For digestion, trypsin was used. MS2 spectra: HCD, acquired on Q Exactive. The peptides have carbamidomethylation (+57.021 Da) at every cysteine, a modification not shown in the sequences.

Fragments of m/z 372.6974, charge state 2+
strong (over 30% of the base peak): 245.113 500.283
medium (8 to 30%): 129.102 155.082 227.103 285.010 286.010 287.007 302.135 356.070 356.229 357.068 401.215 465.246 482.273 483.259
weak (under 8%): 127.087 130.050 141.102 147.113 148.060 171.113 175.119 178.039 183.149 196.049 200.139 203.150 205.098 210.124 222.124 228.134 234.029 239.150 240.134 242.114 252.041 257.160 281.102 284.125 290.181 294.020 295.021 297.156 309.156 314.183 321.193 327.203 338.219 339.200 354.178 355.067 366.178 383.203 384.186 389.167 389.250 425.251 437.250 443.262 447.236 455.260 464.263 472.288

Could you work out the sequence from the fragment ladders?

The precursor is at m/z 372.6974, its charge is 2+, and its neutral mass is 743.380 Da.

y ladder as read from the C-terminus, with water plus a proton (19.018) as the base:
y1 148.060: +129.042 = E
y2 245.113: +97.053 = P
y3 302.135: +57.022 = G
y4 389.167: +87.032 = S
Delta mass, final y ion to intact peptide (MH+): 355.22 = a gap, left open

b series from the N-terminal end, starting value H+ (1.007):
b2 257.160: +256.153 = a mass that would fit K + Q
b3 356.229: +99.069 = V
b4 443.262: +87.033 = S
b5 500.283: +57.021 = G
The last b ion falls 226.09 short of MH+ minus water, which corresponds to a mass that would fit E + P

Combined: [256.153]VSGPE. These steps give only the mass of each gap.

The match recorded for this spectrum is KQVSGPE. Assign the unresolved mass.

256.153: KQ, 256.154 by calculation
Total: 743.381 Da calculated, 743.380 Da from the precursor.

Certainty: confident, 98%
Fragment annotation:
GP-CO internal 127.09
y1-H2O 130.05
y1 148.06
GP internal 155.08
QV-CO internal 200.14
y2-H2O 227.10
QV internal 228.13
b2-H2O 239.15
b2-NH3 240.13
SGP internal 242.11
y2 245.11
b2 257.16
y3-H2O 284.13
y3 302.14
b3-H2O 338.22
b3-NH3 339.20
b3 356.23
y4 389.17
b4-H2O 425.25
b4 443.26
a5 472.29
b5-H2O 482.27
b5-NH3 483.26
b5 500.28